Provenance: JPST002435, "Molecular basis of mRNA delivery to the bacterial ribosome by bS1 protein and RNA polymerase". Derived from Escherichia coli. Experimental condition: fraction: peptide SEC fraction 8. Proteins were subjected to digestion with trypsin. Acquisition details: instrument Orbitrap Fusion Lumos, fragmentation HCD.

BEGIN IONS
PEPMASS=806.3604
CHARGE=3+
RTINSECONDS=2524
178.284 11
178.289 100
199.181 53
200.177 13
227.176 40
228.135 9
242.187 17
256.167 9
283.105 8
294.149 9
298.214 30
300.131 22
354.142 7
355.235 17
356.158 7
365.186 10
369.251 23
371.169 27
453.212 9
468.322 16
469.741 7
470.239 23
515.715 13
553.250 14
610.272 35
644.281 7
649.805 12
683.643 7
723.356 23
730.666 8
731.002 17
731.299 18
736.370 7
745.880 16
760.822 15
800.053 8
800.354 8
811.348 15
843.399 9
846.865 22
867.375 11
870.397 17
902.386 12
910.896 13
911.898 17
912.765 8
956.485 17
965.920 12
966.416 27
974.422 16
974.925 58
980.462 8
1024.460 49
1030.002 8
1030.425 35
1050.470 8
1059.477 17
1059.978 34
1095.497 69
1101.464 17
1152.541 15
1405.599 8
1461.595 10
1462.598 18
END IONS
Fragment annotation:
294.149  y2
365.186  y3
553.250  y5
610.272  y6
723.356  y7
870.397  y8
1030.425  y9
515.715  y9++
1101.464  y10
1461.595  y14
731.299  y14++
974.422  y19++
1059.477  y21++
300.131  b3
371.169  b4
470.239  b5
843.399  b9
956.485  b10
1050.470  y21-H2O++
283.105  b3-NH3
354.142  b4-NH3
453.212  b5-NH3
800.354  precursor-H2O+++
228.135  int AVG
1059.978  y21++ isotope
Interpretation: NGQAVGTNTIGSSEAC[Carbamidomethyl]M[Oxidation]LGGMAM[Oxidation]K
P(correct): 99%
Alternatives: -
Mods: carbamidomethylation on C16, oxidation on M17 and oxidation on M23
Elemental formula: C94H161N29O37S4
Explained intensity: 34%
Order not fixed by the main ion series: N1-Q3, G6-T9, G11-E14, G20-M21, M23-K24